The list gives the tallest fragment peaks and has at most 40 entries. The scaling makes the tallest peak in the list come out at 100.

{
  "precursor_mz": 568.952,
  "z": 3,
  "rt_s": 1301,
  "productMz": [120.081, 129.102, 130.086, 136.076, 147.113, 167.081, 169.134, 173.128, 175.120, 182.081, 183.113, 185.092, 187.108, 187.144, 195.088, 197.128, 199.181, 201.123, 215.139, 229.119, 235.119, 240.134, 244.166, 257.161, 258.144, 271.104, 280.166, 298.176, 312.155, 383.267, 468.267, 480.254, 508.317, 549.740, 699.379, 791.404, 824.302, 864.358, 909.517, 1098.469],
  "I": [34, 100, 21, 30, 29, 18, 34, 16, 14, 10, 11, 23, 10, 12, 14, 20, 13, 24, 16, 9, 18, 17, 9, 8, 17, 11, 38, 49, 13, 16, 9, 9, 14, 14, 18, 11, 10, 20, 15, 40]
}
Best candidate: VPPSLIPHSDEEEQK
ID confidence: 90%
Lower-ranked matches: nothing close
Mods: none; Share of listed intensity explained: 49%; Measured neutral mass: 1703.834 Da; Termini: one end was not made by the enzyme
Marked peaks:
y1	147.11
y7	864.36
y9	1098.47
y9++	549.74
b2	197.13
y1-H2O	129.10
y1-NH3	130.09
y2-H2O	257.16
y2-NH3	258.14
a2	169.13
internal PSL-H2O	280.17
internal PSL	298.18
internal PPSLI	508.32

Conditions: Recorded for this sample: organism: Alternaria alternata; material: resting conidia. Proteins were cut into peptides with trypsin. Analysis was carried out on Q Exactive.